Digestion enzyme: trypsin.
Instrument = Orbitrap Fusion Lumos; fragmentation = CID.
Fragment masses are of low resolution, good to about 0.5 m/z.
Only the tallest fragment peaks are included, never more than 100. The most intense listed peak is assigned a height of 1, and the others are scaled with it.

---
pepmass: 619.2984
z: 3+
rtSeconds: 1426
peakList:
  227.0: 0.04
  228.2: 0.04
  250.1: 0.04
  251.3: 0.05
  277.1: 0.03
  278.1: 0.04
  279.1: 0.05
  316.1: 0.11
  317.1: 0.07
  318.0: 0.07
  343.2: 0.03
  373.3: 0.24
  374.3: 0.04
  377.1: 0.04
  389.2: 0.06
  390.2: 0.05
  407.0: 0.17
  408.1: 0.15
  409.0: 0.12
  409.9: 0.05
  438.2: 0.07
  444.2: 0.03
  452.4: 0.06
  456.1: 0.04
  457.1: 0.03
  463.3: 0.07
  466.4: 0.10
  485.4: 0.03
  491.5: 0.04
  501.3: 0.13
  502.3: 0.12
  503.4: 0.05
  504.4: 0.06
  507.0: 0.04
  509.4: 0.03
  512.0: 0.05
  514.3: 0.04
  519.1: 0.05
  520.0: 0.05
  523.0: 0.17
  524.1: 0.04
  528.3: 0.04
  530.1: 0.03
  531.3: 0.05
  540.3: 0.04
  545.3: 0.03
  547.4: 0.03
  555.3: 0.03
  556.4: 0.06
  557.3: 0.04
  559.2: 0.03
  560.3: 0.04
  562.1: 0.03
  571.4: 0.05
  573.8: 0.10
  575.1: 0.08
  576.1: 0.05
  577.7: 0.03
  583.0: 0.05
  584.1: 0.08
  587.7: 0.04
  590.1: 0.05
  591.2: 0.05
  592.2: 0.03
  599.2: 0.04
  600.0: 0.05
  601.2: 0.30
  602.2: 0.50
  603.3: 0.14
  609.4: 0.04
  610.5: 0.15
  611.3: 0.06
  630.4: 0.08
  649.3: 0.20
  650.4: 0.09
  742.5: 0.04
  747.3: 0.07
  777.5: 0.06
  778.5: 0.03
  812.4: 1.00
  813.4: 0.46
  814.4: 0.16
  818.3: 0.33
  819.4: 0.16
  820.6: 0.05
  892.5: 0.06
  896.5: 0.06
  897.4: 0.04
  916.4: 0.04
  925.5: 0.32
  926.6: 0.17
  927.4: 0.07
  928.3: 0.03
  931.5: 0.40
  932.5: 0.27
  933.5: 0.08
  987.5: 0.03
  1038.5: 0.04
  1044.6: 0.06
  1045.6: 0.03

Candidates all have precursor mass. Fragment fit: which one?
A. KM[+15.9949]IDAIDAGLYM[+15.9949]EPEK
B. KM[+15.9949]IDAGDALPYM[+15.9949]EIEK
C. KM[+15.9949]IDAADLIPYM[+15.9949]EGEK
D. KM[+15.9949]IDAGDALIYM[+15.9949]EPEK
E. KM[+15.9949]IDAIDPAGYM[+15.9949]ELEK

Choice D, KM[+15.9949]IDAGDALIYM[+15.9949]EPEK. The number of matched b and y ions is 17 for A, 16 for B, 6 for C, 23 for D and 4 for E.

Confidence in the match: almost certain, 99%
Identified fragments:
373.3  y3
389.2  b3
407.0  y6²⁺
466.4  b9²⁺
523.0  b10²⁺
555.3  y9²⁺
649.3  y5
650.4  y5 isotope
747.3  b7
812.4  y6
813.4  y6 isotope
818.3  b8
819.4  b8 isotope
925.5  y7
926.6  y7 isotope
931.5  b9
932.5  b9 isotope
1038.5  y8
1044.6  b10
1045.6  b10 isotope